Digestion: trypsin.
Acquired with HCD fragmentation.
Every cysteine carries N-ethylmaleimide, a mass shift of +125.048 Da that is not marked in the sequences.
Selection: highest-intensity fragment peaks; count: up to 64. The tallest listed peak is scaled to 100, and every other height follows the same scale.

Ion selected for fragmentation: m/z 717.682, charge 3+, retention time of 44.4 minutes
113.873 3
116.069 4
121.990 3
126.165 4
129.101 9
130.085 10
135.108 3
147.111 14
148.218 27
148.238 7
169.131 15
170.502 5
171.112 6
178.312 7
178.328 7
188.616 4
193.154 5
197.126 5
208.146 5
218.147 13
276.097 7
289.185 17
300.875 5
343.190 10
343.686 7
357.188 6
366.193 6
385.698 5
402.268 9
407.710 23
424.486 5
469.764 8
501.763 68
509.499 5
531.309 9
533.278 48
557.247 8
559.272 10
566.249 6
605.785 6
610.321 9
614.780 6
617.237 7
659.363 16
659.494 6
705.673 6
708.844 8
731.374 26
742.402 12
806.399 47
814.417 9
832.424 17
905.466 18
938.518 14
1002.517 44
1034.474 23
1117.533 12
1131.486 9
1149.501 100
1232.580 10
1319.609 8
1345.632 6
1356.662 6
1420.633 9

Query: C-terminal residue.
Residue: lysine (K).

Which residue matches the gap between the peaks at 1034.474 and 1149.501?
That is a gap of 115.027, so it matches aspartate (D) (residue mass 115.027).

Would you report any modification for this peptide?
Affirmative: oxidation on M13.

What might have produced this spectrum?
* VRYNPTTSDDPVM[Oxidation]QELAAK, 0.99

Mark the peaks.
147.111 (y1), 218.147 (y2), 289.185 (y3), 402.268 (y4), 531.309 (y5), 659.363 (y6), 806.399 (y7), 905.466 (y8), 1002.517 (y9), 501.763 (y9^2), 1117.533 (y10), 559.272 (y10^2), 1232.580 (y11), 1319.609 (y12), 1420.633 (y13), 533.278 (b4), 731.374 (b6), 366.193 (b6^2), 832.424 (b7), 1034.474 (b9), 1149.501 (b10), 1345.632 (b12), 129.101 (y1-H2O), 130.085 (y1-NH3), 742.402 (y7-CH4SO), 938.518 (y9-CH4SO), 469.764 (y9-CH4SO^2), 357.188 (b6-H2O^2), 814.417 (b7-H2O), 407.710 (b7-H2O^2), 1131.486 (b10-H2O), 566.249 (b10-H2O^2), 614.780 (b11-H2O^2), 169.131 (int(PV-CO)), 197.126 (int(PV)), 276.097 (int(M[Oxidation]Q)), 617.237 (int(PTTSDD))

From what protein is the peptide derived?
Eukaryotic translation initiation factor 3 subunit D (RHTO0S_02e15632g, A0A061AK58, Rhodotorula toruloides), residues 267 to 285; the same sequence is also encoded elsewhere (other genes: 1).

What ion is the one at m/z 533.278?
It is b4 at m/z 533.278: the first 4 residues (VRYN), charge 1+.

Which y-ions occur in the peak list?
y1, y2, y3, y4, y5, y6, y7, y8, y9, y10, y11, y12 and y13.